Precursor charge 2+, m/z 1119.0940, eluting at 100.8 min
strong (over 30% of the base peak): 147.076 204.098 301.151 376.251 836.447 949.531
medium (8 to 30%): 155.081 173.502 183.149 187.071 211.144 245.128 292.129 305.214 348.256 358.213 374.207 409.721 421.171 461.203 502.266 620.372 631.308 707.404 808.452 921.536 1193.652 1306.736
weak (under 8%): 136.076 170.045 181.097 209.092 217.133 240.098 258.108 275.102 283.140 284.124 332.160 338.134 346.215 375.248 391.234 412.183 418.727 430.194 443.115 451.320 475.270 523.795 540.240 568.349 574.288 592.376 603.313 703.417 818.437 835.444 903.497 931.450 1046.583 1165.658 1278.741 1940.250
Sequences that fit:
#1 (+304.21)-APFSELPFLPLYQEPGQ 99%
Calculated mass: 2236.1741 Da; Error: -0.3 ppm; Share of listed intensity explained: 89%; Cleavages seen: 12 of 16; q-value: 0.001; Source protein: Nuclear receptor interacting protein 2 (Nrip2, A0A8I6APM8); Location: 213-229; Observed mass: 2236.173 Da
Annotated peaks:
136.08  immonium Y
147.08  y1+
155.08  int. PG
183.15  int. LP-CO
187.07  y2-NH3+
204.10  y2+
211.14  int. LP
217.13  int. PF-CO
240.10  int. QE-H2O
245.13  int. PF
258.11  int. QE
283.14  y3-H2O+
284.12  y3-NH3+
292.13  int. YQ
301.15  y3+
305.21  tag ion
332.16  int. PFS
348.26  a1+
358.21  int. LPF
374.21  int. PLY
376.25  b1+
412.18  y4-H2O+
421.17  int. YQE
430.19  y4+
461.20  int. PFSE
502.27  int. PLYQ
540.24  y5-H2O+
568.35  int. PFLPL
574.29  int. PFSEL
592.38  a3+
620.37  b3+
631.31  int. PLYQE
707.40  b4+
808.45  a5+
818.44  b5-H2O+
836.45  b5+
921.54  a6+
931.45  y8+
949.53  b6+
1046.58  b7+
1165.66  a8+
1193.65  b8+
1278.74  a9+
1306.74  b9+

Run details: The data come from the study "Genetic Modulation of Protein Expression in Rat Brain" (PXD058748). Sampled organism(s): Rattus norvegicus. Recorded for this sample: material: whole brain. Digestion enzyme: trypsin. Acquisition: HCD on Orbitrap Fusion.